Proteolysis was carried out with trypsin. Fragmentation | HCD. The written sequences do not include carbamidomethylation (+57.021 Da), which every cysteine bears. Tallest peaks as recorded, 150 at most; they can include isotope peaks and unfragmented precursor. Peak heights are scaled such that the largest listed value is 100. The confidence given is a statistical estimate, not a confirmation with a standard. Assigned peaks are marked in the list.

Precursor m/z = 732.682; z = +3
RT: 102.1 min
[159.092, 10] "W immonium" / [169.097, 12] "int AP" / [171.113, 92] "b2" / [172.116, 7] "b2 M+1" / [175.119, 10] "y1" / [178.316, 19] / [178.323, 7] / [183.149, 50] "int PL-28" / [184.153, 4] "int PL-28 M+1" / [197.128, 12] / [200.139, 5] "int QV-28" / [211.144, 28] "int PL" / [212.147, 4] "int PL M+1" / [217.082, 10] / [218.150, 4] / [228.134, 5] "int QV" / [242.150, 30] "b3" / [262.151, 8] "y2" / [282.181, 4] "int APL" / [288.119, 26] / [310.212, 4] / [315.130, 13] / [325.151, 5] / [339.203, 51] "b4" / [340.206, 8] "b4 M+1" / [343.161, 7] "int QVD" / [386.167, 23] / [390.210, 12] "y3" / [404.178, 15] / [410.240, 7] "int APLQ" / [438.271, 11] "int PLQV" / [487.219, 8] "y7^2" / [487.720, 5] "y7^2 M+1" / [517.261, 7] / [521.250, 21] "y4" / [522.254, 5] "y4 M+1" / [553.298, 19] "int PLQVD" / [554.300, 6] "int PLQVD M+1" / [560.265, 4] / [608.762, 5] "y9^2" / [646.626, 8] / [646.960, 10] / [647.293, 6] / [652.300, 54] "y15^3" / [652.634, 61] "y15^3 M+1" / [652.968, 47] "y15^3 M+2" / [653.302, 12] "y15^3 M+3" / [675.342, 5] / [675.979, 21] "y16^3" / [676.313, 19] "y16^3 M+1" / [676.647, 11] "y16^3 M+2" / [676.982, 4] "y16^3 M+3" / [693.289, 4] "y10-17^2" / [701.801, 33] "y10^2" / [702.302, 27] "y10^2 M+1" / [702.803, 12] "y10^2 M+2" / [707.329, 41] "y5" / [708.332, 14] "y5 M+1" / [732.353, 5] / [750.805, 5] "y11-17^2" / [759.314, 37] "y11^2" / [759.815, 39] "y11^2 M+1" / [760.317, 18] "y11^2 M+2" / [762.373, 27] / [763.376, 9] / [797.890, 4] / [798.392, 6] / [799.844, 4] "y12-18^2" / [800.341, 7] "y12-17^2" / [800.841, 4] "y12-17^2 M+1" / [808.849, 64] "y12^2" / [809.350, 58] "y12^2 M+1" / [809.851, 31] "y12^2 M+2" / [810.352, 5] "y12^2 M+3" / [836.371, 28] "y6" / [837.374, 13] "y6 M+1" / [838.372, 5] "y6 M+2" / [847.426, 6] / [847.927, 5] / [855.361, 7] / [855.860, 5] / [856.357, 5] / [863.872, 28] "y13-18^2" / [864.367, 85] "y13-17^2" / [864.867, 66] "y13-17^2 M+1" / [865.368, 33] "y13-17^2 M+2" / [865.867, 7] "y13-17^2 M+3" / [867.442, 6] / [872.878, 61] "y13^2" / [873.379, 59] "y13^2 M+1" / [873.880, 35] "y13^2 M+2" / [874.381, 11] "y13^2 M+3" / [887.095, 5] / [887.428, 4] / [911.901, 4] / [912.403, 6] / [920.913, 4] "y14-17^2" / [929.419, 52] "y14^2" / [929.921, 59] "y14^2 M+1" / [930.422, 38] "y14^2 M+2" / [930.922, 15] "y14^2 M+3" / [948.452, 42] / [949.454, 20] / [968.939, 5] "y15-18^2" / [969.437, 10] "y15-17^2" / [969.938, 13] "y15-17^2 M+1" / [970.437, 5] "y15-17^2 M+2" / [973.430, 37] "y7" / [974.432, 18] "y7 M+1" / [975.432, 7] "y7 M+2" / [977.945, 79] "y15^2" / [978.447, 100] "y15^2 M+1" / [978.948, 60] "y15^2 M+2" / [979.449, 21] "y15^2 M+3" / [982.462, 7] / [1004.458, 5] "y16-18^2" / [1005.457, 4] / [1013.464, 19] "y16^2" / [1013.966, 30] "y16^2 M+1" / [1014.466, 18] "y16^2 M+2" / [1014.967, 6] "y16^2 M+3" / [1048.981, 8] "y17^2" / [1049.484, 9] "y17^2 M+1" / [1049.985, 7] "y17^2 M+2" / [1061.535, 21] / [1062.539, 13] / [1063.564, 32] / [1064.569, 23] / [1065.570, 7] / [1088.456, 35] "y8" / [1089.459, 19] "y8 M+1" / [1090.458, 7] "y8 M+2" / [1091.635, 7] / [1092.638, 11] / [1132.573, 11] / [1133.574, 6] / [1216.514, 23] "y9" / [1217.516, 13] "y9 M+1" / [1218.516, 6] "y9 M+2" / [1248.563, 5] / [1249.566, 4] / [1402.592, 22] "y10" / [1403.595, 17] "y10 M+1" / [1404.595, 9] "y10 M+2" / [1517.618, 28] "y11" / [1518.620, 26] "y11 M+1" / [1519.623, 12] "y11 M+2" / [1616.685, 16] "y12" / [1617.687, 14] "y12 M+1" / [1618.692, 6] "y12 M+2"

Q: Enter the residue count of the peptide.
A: 18 residues in total.

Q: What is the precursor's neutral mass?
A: Take the m/z, subtract 1.00728, multiply what remains by 3, and you get 2195.024 Da.

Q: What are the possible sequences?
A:
- VAAPLQVDWQDHEWMQSR (prob. 99%)